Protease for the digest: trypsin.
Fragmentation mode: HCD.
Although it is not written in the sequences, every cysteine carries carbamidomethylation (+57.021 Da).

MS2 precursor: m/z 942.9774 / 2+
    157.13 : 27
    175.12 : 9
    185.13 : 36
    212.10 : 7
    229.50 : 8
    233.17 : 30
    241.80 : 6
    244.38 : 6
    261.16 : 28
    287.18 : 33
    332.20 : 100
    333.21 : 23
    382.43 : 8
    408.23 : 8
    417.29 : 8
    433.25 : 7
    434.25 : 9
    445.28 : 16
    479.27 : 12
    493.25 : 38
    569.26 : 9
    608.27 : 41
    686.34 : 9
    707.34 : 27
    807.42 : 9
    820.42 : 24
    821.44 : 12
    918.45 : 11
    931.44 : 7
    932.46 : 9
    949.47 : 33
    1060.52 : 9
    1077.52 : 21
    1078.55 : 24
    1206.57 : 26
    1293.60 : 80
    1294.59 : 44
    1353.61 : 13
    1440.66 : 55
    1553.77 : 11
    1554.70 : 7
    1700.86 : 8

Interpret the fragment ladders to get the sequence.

Converting the precursor at m/z 942.9774 (2+) to neutral mass gives 1883.940 Da.

y-ion series, C-terminus onward, starting at 19.018 (water plus a proton):
y 493.25: +474.23 = an unread stretch
y 608.27: +115.02 = D
y 707.34: +99.07 = V
y 820.42: +113.08 = L/I
y 949.47: +129.05 = E
y 1077.52: +128.05 = Q
y 1206.57: +129.05 = E
y 1293.60: +87.03 = S
y 1440.66: +147.06 = F
Difference between MH+ and the last y ion: 444.29 = an unread stretch

b ions, from the N-terminus, starting at a proton (1.007):
b2 185.13: +184.12 = tentatively A + L/I, order unknown
b3 332.20: +147.07 = F
b4 445.28: +113.08 = L/I

Partial sequence: [184.12 Da]FLFSEQELVD[474.23 Da]. Read L as L or I.

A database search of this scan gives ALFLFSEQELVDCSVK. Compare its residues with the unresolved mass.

The gap of 184.12 is AL, calculated 184.121.
The gap of 474.23 is C[+57.0215]SVK, calculated 474.226.
Peptide mass: 1883.934 Da (calculated).

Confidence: firm
Assignments:
ion	m/z
y4	493.25
y5 +D	608.27
y6 +V	707.34
y7 +L	820.42
y8 +E	949.47
y9 +Q	1077.52
y10 +E	1206.57
y11 +S	1293.60
y12 +F	1440.66
y13 +L	1553.77
b2 +AL	185.13
b3 +F	332.20
b4 +L	445.28
a2	157.13
a4	417.29
internal LF-CO	233.17
internal LF	261.16
internal FLF	408.23